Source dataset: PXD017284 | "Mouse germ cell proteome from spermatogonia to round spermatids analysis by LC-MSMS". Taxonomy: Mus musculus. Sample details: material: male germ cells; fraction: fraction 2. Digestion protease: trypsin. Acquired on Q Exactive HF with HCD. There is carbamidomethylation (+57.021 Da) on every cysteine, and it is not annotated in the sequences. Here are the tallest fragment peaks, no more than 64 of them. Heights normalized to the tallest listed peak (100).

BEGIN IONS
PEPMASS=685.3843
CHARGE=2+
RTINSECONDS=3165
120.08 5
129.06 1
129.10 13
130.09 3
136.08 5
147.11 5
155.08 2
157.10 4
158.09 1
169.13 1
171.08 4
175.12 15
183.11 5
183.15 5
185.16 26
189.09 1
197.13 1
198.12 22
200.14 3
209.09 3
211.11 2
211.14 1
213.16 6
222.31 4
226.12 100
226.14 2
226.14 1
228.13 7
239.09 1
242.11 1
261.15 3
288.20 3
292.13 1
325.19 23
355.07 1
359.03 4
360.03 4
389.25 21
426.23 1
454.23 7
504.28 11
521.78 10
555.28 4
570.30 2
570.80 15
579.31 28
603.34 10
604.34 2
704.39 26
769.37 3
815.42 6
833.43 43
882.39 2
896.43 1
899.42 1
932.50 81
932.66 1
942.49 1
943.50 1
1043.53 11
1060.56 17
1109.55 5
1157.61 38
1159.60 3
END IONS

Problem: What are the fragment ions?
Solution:
226.12 PQ internal
932.50 y8
833.43 y7
1157.61 y10
579.31 y10++
185.16 a2
704.39 y6
325.19 VPQ internal
198.12 PQ-CO internal
389.25 y3
1060.56 y9
570.80 y10-NH3++
175.12 y1
1043.53 y9-NH3
504.28 y4
521.78 y9-H2O++
603.34 y5
454.23 PQVE internal
228.13 QV internal
213.16 b2
815.42 y7-H2O
555.28 PQVET internal
288.20 y2
200.14 QV-CO internal
197.13 VP internal
158.09 y1-NH3
169.13 VP-CO internal

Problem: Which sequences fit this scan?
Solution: IVPQVETVDTLR
Certainty: 99%

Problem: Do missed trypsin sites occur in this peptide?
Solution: None present.